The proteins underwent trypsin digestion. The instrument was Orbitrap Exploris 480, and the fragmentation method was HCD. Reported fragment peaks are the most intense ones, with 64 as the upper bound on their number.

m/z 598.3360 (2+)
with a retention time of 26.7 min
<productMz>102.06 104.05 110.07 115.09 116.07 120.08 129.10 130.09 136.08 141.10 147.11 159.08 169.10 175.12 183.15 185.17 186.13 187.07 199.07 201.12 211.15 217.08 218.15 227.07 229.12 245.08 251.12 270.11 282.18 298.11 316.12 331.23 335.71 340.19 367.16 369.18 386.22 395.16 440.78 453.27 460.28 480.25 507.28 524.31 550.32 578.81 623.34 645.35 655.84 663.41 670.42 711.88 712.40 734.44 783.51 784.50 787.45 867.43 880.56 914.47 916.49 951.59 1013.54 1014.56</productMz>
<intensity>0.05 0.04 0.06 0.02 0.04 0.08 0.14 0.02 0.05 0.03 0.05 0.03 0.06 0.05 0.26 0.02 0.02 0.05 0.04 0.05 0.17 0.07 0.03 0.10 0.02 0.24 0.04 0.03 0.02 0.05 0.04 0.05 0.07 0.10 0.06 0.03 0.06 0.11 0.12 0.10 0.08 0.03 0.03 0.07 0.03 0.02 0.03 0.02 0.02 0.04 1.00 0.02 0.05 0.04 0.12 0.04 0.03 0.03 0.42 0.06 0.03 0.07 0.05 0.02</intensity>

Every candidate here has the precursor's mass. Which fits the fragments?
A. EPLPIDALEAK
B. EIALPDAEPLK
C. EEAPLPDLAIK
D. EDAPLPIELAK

The answer is D. b and y ions matched to peaks: 5 for A, 2 for B, 2 for C and 12 for D.

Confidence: very strong
Peak labels: 670.42 y6 | 880.56 y8 | 183.15 internal PL-CO | 245.08 b2 | 211.15 internal PL | 129.10 y1-H2O | 783.51 y7 | 440.78 y8^2+ | 395.16 b4-H2O | 453.27 internal LPIE | 227.07 b2-H2O | 340.19 internal PIE | 460.28 y4 | 951.59 y9 | 335.71 y6^2+ | 217.08 a2 | 524.31 internal PIELA | 169.10 internal AP | 102.06 a1 | 201.12 y2-NH3 | 147.11 y1 | 331.23 y3 | 187.07 internal DA | 298.11 b3-H2O | 316.12 b3 | 663.41 internal PLPIEL | 141.10 internal AP-CO | 218.15 y2 | 159.08 internal DA-CO | 550.32 internal PLPIE | 130.09 y1-NH3 | 282.18 internal APL